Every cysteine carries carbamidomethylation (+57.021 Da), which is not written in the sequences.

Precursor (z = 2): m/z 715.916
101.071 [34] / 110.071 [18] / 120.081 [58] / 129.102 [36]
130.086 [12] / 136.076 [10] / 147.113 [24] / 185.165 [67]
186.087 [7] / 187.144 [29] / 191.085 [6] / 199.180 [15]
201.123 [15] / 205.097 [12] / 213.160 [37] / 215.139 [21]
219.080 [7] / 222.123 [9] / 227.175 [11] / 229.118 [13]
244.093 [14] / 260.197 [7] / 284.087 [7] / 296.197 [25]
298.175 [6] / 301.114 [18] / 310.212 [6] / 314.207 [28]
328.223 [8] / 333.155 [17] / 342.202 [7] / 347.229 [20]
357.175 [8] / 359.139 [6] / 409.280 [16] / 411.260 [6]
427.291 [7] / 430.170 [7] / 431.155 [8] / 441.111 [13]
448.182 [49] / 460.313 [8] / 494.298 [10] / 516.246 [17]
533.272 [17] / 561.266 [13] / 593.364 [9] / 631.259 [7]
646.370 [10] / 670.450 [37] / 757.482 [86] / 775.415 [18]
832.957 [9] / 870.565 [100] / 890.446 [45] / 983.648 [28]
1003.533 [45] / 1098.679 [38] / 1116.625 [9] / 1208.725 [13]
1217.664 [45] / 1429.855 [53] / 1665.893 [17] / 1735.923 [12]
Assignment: FGQDIISPLLTVK 99%
PTMs: none
Chemical formula: C67H111N15O19
Monoisotopic mass: 1429.8181 Da
Matched intensity: 54%
Backbone bonds with an ion: 9 of 12
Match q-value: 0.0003
From protein: Sec1 family domain-containing protein 1 (NEMVEDRAFT_v1g193946, A7SV88)
Protein positions: 41-53
Precursor neutral mass: 1429.817 Da
What each peak is:
y1: 147.113
y3: 347.229
y4: 460.313
y6: 670.450
y7: 757.482
y8: 870.565
y9: 983.648
y10: 1098.679
b2: 205.097
b3: 333.155
b4: 448.182
b5: 561.266
y1-H2O: 129.102
y1-NH3: 130.086
y11-H2O: 1208.725
b4-H2O: 430.170
b4-NH3: 431.155
a5: 533.272
internal IIS-H2O: 296.197
internal ISP: 298.175
internal GQD: 301.114
internal LLT-H2O: 310.212
internal IIS: 314.207
internal LLT: 328.223
internal DII: 342.202
internal QDI: 357.175
internal IISP: 411.260
internal LLTV: 427.291
immonium Q: 101.071
immonium F: 120.081

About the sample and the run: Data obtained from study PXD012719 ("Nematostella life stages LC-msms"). The sample analysed here came from Nematostella vectensis. Proteins were subjected to digestion with trypsin. Spectra from Q Exactive. Note that fragments of known charge are reported as if singly charged.